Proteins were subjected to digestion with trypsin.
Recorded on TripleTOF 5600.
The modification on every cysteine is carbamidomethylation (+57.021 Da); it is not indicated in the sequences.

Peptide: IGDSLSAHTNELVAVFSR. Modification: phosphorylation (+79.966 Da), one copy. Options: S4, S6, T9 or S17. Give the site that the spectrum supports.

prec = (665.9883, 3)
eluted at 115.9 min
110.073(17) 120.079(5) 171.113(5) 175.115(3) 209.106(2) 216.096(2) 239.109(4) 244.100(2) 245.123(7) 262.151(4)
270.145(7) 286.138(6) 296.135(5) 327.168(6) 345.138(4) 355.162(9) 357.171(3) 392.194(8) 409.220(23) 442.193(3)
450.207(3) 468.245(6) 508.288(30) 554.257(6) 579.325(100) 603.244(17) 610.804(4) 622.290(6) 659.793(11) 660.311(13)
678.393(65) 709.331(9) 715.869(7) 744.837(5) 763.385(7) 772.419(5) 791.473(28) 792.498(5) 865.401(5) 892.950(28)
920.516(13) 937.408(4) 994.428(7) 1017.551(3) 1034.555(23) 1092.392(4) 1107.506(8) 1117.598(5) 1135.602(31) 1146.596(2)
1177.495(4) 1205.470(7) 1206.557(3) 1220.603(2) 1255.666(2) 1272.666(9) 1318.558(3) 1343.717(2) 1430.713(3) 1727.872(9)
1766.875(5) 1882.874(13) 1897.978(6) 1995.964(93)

S4, not S6, is consistent with y13 2+ at 715.869, y14 2+ at 772.419 and y13 at 1430.713. y13 2+ at 715.869, y10 at 1135.602 and y11 at 1272.666: consistent with S4, not with T9. S4 fits y5 at 579.325, y6 at 678.393 and y10 at 1135.602; the alternative, S17, fails to. Site = S4; peptide = IGDS[+79.9663]LSAHTNELVAVFSR.

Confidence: 99%
Fragment matches: immonium H at 110.073, immonium F at 120.079, b2 at 171.113, internal TN at 216.096, y2-NH3 at 245.123, y2 at 262.151, b3 at 286.138, internal SAH at 296.135, internal TNE at 345.138, b4-H3PO4 at 355.162, y3-NH3 at 392.194, y3 at 409.220, b5-H3PO4 at 468.245, y4 at 508.288, b11-H3PO4 2+ at 554.257, y5 at 579.325, b11 2+ at 603.244, b12-H3PO4 2+ at 610.804, b12 2+ at 659.793, p-NH3 3+ at 660.311, y6 at 678.393, b13 2+ at 709.331, y13 2+ at 715.869, b14 2+ at 744.837, b8-H3PO4 at 763.385, y14 2+ at 772.419, y7 at 791.473, y17-H3PO4 2+ at 892.950, y8 at 920.516, y9-NH3 at 1017.551, y9 at 1034.555, b11-H3PO4 at 1107.506, y10-H2O at 1117.598, y10 at 1135.602, b11 at 1205.470, b12-H3PO4 at 1220.603, y11-NH3 at 1255.666, y11 at 1272.666, b12 at 1318.558, y12 at 1343.717, y13 at 1430.713, y16-H3PO4 at 1727.872, y17 at 1882.874